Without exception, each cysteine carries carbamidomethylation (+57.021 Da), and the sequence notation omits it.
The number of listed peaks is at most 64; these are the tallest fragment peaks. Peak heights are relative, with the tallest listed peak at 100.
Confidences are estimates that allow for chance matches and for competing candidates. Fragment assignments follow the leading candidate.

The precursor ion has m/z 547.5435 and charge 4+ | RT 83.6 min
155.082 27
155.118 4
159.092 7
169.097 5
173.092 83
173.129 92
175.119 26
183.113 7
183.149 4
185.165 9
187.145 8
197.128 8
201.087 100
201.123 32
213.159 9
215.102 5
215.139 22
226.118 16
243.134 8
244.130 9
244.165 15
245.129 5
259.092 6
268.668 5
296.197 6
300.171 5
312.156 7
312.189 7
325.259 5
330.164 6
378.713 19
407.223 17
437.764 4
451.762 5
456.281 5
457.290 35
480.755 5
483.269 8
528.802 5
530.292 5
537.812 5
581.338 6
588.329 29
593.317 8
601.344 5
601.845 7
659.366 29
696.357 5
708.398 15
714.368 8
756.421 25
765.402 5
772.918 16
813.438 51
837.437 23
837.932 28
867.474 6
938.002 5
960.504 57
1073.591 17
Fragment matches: 244.17 [y2], 457.29 [y4], 588.33 [y5], 659.37 [y6], 756.42 [y7], 378.71 [y7^2], 813.44 [y8], 407.22 [y8^2], 960.50 [y9], 480.76 [y9^2], 1073.59 [y10], 601.34 [y11^2], 708.40 [y13^2], 772.92 [y14^2], 837.44 [y15^2], 201.09 [b2], 173.09 [a2], 155.08 [internal-GP], 169.10 [internal-PA], 173.13 [internal-LS-28], 183.11 [internal-LS-18], 201.12 [internal-LS], 215.10 [internal-VD], 215.14 [internal-EL-28], 226.12 [internal-GPA], 243.13 [internal-EL], 244.13 [internal-DK], 259.09 [internal-EE], 312.16 [internal-ELS-18], 330.16 [internal-ELS], 456.28 [internal-VDKI], 601.85 [y11^2 isotope], 837.93 [y15^2 isotope]
Top hit: AELSIEEVDKIFGPAMGRPK, 99%
PTMs: none
Elemental formula: C97H159N25O30S
Monoisotopic mass: 2186.1405 Da
Precursor error: +2.0 ppm
Bond coverage: 13 of 19
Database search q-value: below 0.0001
Protein's organism: Myxococcus xanthus
Measured neutral mass: 2186.145 Da

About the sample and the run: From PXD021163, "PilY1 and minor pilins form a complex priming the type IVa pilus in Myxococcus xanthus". The biological source of the sample is Myxococcus xanthus DK 1622. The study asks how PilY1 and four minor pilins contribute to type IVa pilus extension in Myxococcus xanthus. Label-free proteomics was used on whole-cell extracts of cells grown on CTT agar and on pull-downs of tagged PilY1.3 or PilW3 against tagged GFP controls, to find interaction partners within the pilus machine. Recorded for this sample: strain: DK1622 derivative. Proteolytic enzyme: trypsin. The spectra were recorded on Q Exactive.